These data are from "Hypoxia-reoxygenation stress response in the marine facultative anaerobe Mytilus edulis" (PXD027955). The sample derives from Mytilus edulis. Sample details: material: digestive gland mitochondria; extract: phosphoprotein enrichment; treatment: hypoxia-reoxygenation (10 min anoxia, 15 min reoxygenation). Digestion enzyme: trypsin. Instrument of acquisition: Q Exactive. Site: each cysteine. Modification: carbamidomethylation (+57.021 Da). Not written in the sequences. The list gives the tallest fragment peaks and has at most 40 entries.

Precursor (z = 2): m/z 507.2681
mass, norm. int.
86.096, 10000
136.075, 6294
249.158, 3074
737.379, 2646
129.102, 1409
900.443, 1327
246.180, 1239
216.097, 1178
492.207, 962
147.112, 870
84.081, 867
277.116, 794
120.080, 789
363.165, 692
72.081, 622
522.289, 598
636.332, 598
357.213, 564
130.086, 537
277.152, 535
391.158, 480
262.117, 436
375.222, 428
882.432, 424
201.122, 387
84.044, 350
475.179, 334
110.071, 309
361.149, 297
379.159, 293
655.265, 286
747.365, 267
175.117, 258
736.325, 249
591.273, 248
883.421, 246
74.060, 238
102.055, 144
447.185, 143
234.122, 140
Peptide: IYTNFEVK
How sure: 0.99
Molecular formula: C48H72N10O14 | Matched intensity: 94% | Source protein: L-2-hydroxyglutarate dehydrogenase, mitochondrial (MEDL_41068, A0A8S3TBA5) | Protein's organism: Mytilus edulis | Neutral mass: 1012.522 Da | Order not fixed by the main ion series: none
Labelled peaks: 72.081 is imm(V); 74.060 is imm(T); 84.044 is imm(E-H2O); 84.081 is imm(K-NH3); 86.096 is imm(L/I); 102.055 is imm(E); 120.080 is imm(F); 129.102 is y1-H2O; 130.086 is y1-NH3; 136.075 is imm(Y); 147.112 is y1; 216.097 is internal TN; 234.122 is internal NF-CO; 246.180 is y2; 249.158 is a2; 262.117 is internal NF; 277.116 is internal FE; 277.152 is b2; 357.213 is y3-H2O; 361.149 is internal YTN-H2O; 363.165 is internal TNF; 375.222 is y3; 379.159 is internal YTN; 391.158 is internal NFE; 492.207 is internal TNFE; 522.289 is y4; 636.332 is y5; 737.379 is y6; 882.432 is y7-H2O; 883.421 is y7-NH3; 900.443 is y7